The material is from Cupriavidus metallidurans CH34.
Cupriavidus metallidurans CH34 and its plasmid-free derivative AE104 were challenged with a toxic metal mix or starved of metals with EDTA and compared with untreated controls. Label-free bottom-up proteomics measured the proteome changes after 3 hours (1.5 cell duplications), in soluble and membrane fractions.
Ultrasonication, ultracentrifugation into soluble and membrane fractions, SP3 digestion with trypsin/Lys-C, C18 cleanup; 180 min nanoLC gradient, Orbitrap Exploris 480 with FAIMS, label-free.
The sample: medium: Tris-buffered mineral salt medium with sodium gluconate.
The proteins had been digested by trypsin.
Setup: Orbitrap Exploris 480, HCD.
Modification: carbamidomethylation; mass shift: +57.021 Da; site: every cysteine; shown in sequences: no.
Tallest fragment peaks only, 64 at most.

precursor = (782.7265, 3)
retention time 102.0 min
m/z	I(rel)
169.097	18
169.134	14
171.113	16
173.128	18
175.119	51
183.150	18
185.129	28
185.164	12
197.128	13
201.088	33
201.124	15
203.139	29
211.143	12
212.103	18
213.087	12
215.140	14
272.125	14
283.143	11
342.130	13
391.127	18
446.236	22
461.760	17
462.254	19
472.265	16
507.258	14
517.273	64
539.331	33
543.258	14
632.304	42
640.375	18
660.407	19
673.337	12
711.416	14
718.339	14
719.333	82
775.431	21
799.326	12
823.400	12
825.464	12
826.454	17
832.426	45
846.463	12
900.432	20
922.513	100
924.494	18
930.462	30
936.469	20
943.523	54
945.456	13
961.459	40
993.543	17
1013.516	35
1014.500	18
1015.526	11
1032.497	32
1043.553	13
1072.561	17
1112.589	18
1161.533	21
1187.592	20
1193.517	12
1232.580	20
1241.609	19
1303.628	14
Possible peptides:
- MNKGELVSAIAAEAELSN[+0.9840]AAAER	99%
Precursor error: +1.9 ppm
Explained intensity: 35%
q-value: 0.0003
Taxon: Cupriavidus metallidurans
Order taken from the database: M1-L6, V7-A9, A20-E22
Interpreted peaks:
- y1, 175.119
- int. AAE, 272.125
- y4, 446.236
- y5, 517.273
- y6, 632.304
- b6, 673.337
- y7, 719.333
- y8, 832.426
- b9, 930.462
- y9, 961.459
- y10-H2O, 1014.500
- y10, 1032.497
- b10, 1043.553
- y11, 1161.533
- y12, 1232.580
- y13, 1303.628